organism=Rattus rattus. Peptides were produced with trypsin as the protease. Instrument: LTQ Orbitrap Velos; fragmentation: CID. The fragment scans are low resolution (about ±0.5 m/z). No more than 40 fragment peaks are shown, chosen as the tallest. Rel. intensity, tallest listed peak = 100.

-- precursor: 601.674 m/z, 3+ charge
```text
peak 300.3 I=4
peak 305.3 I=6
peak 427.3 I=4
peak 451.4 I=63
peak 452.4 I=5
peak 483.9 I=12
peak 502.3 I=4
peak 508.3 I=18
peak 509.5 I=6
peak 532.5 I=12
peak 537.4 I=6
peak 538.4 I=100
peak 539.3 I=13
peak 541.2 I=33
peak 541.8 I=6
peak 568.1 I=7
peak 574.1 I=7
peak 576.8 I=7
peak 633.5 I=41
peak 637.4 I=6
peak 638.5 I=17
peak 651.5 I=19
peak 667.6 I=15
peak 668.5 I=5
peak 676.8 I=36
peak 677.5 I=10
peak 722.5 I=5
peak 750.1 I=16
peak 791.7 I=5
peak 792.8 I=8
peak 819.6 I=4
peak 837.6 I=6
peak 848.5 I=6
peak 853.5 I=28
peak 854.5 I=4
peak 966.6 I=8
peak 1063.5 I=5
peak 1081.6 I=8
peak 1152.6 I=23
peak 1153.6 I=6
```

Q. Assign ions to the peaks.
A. [(451.4, "y1 +K(itraq8)"), (538.4, "y2 +S"), (651.5, "y3 +L"), (722.5, "y4 +A"), (837.6, "y5 +D"), (667.6, "b3 +(itraq8)-SFQ"), (853.5, "b5 +GE"), (427.3, "b5^2"), (966.6, "b6 +I"), (483.9, "b6^2"), (1081.6, "b7 +D"), (541.2, "b7^2"), (1152.6, "b8 +A"), (576.8, "b8^2"), (676.8, "b10^2 +LS"), (819.6, "y5-H2O"), (1063.5, "b7-H2O"), (532.5, "b7-H2O^2"), (568.1, "b8-H2O^2"), (452.4, "y1 M+1"), (668.5, "b3 M+1"), (854.5, "b5 M+1"), (1153.6, "b8 M+1")]

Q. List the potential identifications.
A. (itraq8)-SFQGEIDALSK(itraq8), 0.99

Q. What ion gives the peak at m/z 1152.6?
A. The peak at m/z 1152.6 is b8: the first 8 residues (SFQGEIDA), charge 1+.